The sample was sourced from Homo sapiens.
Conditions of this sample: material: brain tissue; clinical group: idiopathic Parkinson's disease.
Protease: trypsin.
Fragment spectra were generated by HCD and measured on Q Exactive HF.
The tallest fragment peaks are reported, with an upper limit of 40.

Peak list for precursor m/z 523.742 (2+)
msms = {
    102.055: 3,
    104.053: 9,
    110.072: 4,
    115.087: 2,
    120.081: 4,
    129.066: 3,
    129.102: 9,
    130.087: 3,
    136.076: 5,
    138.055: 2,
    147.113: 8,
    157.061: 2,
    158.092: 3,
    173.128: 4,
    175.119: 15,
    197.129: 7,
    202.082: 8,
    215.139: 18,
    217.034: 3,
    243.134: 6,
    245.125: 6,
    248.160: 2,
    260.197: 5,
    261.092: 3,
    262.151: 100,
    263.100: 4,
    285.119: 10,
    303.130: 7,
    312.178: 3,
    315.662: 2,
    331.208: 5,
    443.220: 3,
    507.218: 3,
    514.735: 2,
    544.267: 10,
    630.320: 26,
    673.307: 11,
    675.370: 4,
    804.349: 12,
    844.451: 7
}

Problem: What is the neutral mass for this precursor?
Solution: In daltons, 1045.469, from (m/z − 1.00728) × 2.

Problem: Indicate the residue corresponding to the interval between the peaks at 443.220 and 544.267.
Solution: The difference is 101.047, which corresponds to threonine (T), residue mass 101.048.

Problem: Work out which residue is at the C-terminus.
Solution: R = arginine.

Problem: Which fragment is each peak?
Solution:
a1: 102.06
imm. M: 104.05
imm. H: 110.07
y1-NH3: 158.09
y1: 175.12
a2: 215.14
b2: 243.13
y2: 312.18
y3: 443.22
precursor-H2O 2+: 514.74
y4: 544.27
y5: 673.31
y6: 804.35

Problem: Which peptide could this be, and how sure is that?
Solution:
- ELMETMHR, 0.99
Probable second peptide in the scan: SNTLPSDVGR (2+), giving b2 202.08, b3 303.13, y3 331.21, y6 630.32, y8 844.45